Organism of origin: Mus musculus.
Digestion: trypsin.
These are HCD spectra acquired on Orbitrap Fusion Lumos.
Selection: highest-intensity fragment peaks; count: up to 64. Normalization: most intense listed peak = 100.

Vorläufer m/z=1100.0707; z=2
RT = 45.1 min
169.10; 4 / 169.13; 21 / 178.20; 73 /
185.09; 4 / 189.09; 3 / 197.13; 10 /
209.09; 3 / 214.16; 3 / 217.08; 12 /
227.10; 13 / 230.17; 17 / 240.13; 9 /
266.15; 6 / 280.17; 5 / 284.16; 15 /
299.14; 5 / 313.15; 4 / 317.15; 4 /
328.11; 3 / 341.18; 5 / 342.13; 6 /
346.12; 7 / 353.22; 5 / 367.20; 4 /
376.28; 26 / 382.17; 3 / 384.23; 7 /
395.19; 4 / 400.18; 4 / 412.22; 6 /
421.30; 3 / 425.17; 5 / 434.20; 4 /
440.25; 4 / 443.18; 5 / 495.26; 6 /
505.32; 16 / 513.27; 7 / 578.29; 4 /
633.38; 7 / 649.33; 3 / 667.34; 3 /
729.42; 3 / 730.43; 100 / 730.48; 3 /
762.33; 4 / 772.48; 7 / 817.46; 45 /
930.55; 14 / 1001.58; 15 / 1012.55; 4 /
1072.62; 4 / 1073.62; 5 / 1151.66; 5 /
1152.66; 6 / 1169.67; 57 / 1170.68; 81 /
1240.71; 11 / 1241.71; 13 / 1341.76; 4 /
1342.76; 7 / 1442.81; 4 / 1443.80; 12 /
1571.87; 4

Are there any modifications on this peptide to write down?
Yes. Present: a TMT 6/10/11-plex tag on K20.

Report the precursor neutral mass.
2198.127 Da [(m/z − 1.00728) × 2].

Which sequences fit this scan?
TDEPVSGATTAPAALSPQEK(+229.16)
Certainty: 99%

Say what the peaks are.
169.10 [internal AP], 169.13 [internal PV-CO], 185.09 [internal SP], 189.09 [a(2)], 197.13 [internal PV], 209.09 [internal EP-H2O], 217.08 [b(2)], 227.10 [internal EP], 230.17 [intact tag], 240.13 [internal APA], 266.15 [internal PVS-H2O], 284.16 [internal PVS], 313.15 [internal SPQ], 317.15 [internal SGAT], 328.11 [b(3)-H2O], 341.18 [internal PVSG], 342.13 [internal DEP], 346.12 [b(3)], 353.22 [internal PAAL], 376.28 [y(1)], 412.22 [internal PVSGA], 425.17 [b(4)-H2O], 440.25 [internal PAALS], 443.18 [b(4)], 505.32 [y(2)], 513.27 [internal PVSGAT], 633.38 [y(3)], 730.43 [y(4)], 817.46 [y(5)], 930.55 [y(6)], 1001.58 [y(7)], 1072.62 [y(8)], 1073.62 [y(8) iso1], 1151.66 [y(9)-H2O], 1152.66 [y(9)-NH3], 1169.67 [y(9)], 1170.68 [y(9) iso1], 1240.71 [y(10)], 1241.71 [y(10) iso1], 1341.76 [y(11)], 1442.81 [y(12)]

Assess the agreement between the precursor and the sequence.
A theoretical m/z of 1100.0707 puts the error at 0.0 ppm.